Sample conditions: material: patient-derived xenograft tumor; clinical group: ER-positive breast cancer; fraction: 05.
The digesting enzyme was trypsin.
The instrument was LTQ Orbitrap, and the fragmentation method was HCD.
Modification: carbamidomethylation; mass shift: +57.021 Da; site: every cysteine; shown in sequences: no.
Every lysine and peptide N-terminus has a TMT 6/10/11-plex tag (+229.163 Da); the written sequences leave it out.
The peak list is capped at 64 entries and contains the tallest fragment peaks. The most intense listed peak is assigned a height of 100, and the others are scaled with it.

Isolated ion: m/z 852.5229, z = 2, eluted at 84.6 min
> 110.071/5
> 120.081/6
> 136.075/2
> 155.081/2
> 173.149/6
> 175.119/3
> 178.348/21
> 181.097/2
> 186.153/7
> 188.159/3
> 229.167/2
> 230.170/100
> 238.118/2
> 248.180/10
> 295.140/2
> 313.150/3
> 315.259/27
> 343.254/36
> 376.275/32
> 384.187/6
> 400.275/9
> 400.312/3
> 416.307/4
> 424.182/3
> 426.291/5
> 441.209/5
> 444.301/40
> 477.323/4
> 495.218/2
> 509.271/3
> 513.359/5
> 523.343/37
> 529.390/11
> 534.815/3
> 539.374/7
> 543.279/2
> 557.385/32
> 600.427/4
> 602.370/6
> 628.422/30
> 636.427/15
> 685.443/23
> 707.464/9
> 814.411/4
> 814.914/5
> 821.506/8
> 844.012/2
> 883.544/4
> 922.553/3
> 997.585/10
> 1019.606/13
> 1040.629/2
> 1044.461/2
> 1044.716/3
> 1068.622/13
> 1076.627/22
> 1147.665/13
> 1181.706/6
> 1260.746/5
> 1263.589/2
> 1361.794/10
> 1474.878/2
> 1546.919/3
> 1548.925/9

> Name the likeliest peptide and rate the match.
ITLAGPTNAIFK (confidence 0.99)

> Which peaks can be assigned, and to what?
376.275 -> y1 +K | 523.343 -> y2 +F | 636.427 -> y3 +I | 707.464 -> y4 +A | 821.506 -> y5 +N | 922.553 -> y6 +T | 1019.606 -> y7 +P | 1076.627 -> y8 +G | 1147.665 -> y9 +A | 1260.746 -> y10 +L | 1361.794 -> y11 +T | 343.254 -> b1 +I | 444.301 -> b2 +T | 557.385 -> b3 +L | 628.422 -> b4 +A | 685.443 -> b5 +G | 883.544 -> b7 +PT | 997.585 -> b8 +N | 1068.622 -> b9 +A | 1181.706 -> b10 +I | 426.291 -> b2-H2O | 539.374 -> b3-H2O | 315.259 -> a1 | 416.307 -> a2 | 529.390 -> a3 | 600.427 -> a4 | 1040.629 -> a9 | 844.012 -> parent-NH3²⁺ | 155.081 -> int GP | 295.140 -> int PTN-H2O | 313.150 -> int PTN | 384.187 -> int PTNA | 120.081 -> immonium F | 230.170 -> whole tag